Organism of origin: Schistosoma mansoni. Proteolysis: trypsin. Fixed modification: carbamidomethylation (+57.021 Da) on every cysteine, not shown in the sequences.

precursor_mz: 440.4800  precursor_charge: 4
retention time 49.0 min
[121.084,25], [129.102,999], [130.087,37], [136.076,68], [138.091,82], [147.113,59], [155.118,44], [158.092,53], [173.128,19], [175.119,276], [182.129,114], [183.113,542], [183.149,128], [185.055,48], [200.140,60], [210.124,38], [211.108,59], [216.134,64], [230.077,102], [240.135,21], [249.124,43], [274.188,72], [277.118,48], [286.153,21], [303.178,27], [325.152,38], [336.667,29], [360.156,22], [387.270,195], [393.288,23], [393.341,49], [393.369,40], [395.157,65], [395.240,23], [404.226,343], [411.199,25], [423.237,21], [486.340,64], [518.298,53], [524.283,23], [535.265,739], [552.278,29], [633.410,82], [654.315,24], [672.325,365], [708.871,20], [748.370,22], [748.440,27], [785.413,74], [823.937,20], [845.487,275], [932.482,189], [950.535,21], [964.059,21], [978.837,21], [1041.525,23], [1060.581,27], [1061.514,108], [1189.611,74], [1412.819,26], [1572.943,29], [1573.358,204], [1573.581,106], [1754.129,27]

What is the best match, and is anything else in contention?
QVDNIKEFLHMTQR [firm]

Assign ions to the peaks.
158.092 y1-NH3
175.119 y1
200.140 a2
210.124 b2-H2O
211.108 b2-NH3
286.153 y2-NH3
303.178 y2
325.152 b3-H2O
336.667 y5^2+
404.226 y3
518.298 IKEF internal
535.265 y4
552.278 b5-H2O
654.315 y5-H2O
672.325 y5
708.871 y11^2+
785.413 y6
932.482 y7
1061.514 y8
1189.611 y9
Probably co-isolated: SKPLKSFKPDFVLVR/4 at m/z 441.02, with b2 216.134, y2 274.188, y3 387.270, y4 486.340, y5 633.410, y6 748.440, y7 845.487